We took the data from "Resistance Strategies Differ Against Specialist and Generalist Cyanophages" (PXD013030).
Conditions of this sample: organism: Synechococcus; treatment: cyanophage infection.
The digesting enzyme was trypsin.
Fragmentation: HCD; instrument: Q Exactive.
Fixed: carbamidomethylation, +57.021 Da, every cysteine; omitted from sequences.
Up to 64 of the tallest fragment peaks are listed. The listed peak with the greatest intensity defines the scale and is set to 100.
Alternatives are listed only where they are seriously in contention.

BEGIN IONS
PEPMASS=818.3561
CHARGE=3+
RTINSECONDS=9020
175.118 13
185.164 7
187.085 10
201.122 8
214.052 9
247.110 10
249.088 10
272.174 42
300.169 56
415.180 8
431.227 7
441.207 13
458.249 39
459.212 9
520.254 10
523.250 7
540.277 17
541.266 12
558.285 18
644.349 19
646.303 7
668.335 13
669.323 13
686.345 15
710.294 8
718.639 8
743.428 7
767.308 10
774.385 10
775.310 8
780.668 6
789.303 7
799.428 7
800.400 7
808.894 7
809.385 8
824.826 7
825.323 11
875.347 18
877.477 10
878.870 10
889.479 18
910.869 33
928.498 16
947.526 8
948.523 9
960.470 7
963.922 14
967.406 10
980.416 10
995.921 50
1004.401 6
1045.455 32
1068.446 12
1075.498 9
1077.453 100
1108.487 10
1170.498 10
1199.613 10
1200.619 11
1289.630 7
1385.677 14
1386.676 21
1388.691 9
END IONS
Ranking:
1. IWYGIATAHDFESHDGM[Oxidation]TEEK	99%
Modified residues: oxidation on M17 | Monoisotopic mass: 2452.0641 Da | Precursor mass error: -7.2 ppm | Cleavages seen: 10 of 20 | Order not shown by the fragments: H9-H14, G16-K21
Peak identities:
y19^2 1077.453
b2 300.169
y18^2 995.921
a2 272.174
y16^2 910.869
y19-CH4SO^2 1045.455
y15^2 875.347
y18-CH4SO^2 963.922
y19-H2O^2 1068.446
y7 825.323
y16-CH4SO^2 878.870
b4 520.254
y20^2 1170.498
y17^2 967.406
y19^3 718.639
y6 710.294
y14^2 824.826
y13^2 789.303
y6-CH4SO 646.303
y20^3 780.668